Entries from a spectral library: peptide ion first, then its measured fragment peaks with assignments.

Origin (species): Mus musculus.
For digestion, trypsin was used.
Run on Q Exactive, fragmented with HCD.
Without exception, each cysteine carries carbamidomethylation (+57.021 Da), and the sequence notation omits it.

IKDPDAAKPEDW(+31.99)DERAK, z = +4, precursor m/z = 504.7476
147.113;35 "y1"
175.120;3
185.056;6
185.093;11
199.108;3
203.067;3
204.135;19
213.087;7
217.137;31
226.119;9
227.103;3
231.063;7
242.187;21 "b2"
243.145;3 "y4-H2O++"
244.130;9
245.133;55
252.151;7 "y4++"
260.198;100
262.152;7
272.124;5
272.175;5
284.125;6 "internal PDA"
306.672;3
309.665;10 "y5++"
328.115;6 "internal DPD"
341.220;8
355.162;6 "internal PDAA"
357.214;9 "b3"
358.218;18
373.281;7
470.190;3
477.565;6
498.899;6
500.240;3
509.576;6
513.729;10
522.737;6
533.759;7
547.921;14
553.926;16 "y14+++"
580.258;14 "y9-H2O++"
584.611;3
584.949;6
589.259;10 "y9++"
589.773;7
590.797;3 "b11++"
592.269;6 "y15+++"
598.284;3
600.310;3 "y5-H2O"
612.338;18
613.342;30
618.322;20 "y5"
634.970;7 "y16+++"
706.331;3
715.344;3 "y12-H2O++"
754.858;6
773.355;3
776.405;6
781.867;6 "y13++"
821.379;7 "y14-H2O++"
830.383;5 "y14++"
830.885;7 "y14++ M+1"
878.459;5
1159.506;6 "y9-H2O"
P(correct): 90%

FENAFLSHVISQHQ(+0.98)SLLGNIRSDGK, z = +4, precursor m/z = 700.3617
204.134;41 "y2"
213.087;19
231.097;17
233.165;28
249.124;100 "a2"
277.118;65 "b2"
333.156;19 "internal NAF"
338.193;27 "y6++"
361.240;14
376.188;16
377.202;25
391.161;27 "b3"
462.198;16 "b4"
476.289;15
476.786;17
540.807;15
541.311;17
553.382;34
587.341;100
622.405;36
640.414;51
664.018;15 "y18+++"
664.356;22 "y18+++ M+1"
675.380;16 "y6"
682.353;16
693.031;24 "y19+++"
696.605;14
711.488;19
713.377;17 "y13++"
730.726;23 "y20+++"
734.409;60
739.483;62
755.373;47
779.750;46 "y21+++"
803.428;23 "y22+++"
820.919;26 "y15++"
835.455;75
835.769;25
841.439;72 "y23+++"
846.443;32 "y8"
847.435;26
865.769;14 "b23+++"
868.528;59
877.464;38 "y16++"
879.117;17
884.458;16 "y24+++"
927.000;25 "y17++"
951.565;19
952.569;19
959.528;21 "y9"
969.575;15
970.578;16
995.530;15 "y18++"
998.520;67
999.523;81
1039.045;29 "y19++"
1098.618;49
1099.624;55
1127.564;17
1128.566;24
1159.643;21 "y11"
1160.625;30
1228.612;18
1229.615;27
P(correct): 85%
Runners-up: FENAFLSHVISQHQSLLGN(+0.98)IRSDGK (5%); FENAFLSHVISQ(+0.98)HQSLLGNIRSDGK (5%)